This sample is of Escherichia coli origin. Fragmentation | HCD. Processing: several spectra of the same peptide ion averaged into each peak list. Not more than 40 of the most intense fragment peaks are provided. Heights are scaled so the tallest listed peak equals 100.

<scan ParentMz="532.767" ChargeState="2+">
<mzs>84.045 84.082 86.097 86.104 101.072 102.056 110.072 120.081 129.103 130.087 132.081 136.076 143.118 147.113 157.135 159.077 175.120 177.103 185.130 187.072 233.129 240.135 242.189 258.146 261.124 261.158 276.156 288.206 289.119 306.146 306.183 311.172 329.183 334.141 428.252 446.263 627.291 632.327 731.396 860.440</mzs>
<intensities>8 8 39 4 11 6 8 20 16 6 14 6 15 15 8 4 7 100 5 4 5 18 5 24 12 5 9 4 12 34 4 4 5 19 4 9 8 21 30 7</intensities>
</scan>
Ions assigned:
  147.113 y1
  276.156 y2
  446.263 y4
  632.327 y6
  731.396 y7
  860.440 y8
  334.141 b2
  129.103 y1-H2O
  130.087 y1-NH3
  258.146 y2-H2O
  428.252 y4-H2O
  177.103 a1
  306.146 a2
  159.077 internal GE-CO
  187.072 internal GE
  84.045 immonium E-H2O
  84.082 immonium K-NH3
  86.097 immonium L/I
  102.056 immonium E
  120.081 immonium F
Candidates, best first:
1. (+57.02)-FEVGEGIEK, probability 0.98
Mods: carbamidomethylation on the N-terminus; Elemental formula: C47H73N11O17; Share of listed intensity explained: 71%; From protein: Elongation factor Ts (tsf, P0A6P1); Taxon: Escherichia coli; Residues whose order the peaks leave open: G4-E5, G6-I7